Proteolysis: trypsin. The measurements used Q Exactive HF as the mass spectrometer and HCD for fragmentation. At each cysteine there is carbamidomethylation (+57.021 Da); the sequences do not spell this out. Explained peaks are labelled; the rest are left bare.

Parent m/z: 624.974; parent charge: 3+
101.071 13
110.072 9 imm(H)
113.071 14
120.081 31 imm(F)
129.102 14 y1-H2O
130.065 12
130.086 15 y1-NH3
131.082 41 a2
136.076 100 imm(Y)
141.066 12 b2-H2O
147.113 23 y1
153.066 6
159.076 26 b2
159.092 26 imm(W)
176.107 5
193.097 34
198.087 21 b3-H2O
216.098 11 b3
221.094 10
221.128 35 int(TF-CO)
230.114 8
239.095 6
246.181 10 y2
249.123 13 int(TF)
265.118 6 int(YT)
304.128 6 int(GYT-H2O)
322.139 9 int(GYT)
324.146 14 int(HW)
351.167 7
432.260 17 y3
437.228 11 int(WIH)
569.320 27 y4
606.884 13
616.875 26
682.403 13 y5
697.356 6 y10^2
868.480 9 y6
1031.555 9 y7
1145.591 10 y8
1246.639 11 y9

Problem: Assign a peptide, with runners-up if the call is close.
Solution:
- ASGYTFTNYWIHWVK (prob. 0.99)

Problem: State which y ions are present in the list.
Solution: y1, y2, y3, y4, y5, y6, y7, y8, y9 and y10.

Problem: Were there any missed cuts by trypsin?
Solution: Zero.